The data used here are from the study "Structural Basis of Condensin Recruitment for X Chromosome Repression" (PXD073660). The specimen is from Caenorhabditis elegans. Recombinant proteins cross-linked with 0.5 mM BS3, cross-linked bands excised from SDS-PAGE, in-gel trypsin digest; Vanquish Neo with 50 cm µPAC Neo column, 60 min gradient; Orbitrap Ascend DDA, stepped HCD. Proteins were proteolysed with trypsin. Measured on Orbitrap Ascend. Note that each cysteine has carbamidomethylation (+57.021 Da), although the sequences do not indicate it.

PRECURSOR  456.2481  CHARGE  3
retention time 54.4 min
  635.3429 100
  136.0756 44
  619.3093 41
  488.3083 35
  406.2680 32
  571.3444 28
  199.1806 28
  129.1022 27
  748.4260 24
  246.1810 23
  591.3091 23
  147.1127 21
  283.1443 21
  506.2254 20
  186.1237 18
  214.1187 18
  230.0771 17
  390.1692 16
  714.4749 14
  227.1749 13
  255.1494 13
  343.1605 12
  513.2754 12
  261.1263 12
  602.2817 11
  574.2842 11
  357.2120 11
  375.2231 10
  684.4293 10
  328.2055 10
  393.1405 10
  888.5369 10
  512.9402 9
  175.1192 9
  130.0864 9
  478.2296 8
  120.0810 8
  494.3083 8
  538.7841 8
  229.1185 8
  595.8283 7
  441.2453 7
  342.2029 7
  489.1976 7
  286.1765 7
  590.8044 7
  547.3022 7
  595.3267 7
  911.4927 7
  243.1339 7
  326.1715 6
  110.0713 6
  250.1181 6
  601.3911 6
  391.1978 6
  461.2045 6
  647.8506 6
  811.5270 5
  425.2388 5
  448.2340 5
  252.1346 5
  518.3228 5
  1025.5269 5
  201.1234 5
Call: ILDNYLM(+15.99)LEVK
Confidence: near certain
Calculated monoisotopic mass: 1365.7214 Da
Matched intensity: 66%
Source protein: Condensin complex subunit dpy-26 (dpy-26, G5EGE9)
Position in protein: 341-351
Taxon: Caenorhabditis elegans
Observed mass: 1365.722 Da
Matched peaks:
ion	m/z
y1	147.1127
y2	246.1810
y3	375.2231
y4	488.3083
y5	635.3429
y6	748.4260
y7	911.4927
y8	1025.5269
y8²⁺	513.2754
b2	227.1749
b3	342.2029
b5	619.3093
y1-H2O	129.1022
y1-NH3	130.0864
y3-H2O	357.2120
y5-CH4SO	571.3444
y6-CH4SO	684.4293
b5-NH3	602.2817
a2	199.1806
a5	591.3091
internal LD-CO	201.1234
internal LD	229.1185
internal DN	230.0771
internal LE	243.1339
internal LM(+15.99)	261.1263
internal LDN	343.1605
internal M(+15.99)LE	390.1692
internal NYL	391.1978
internal DNY	393.1405
internal LDNY	506.2254
immonium Y	136.0756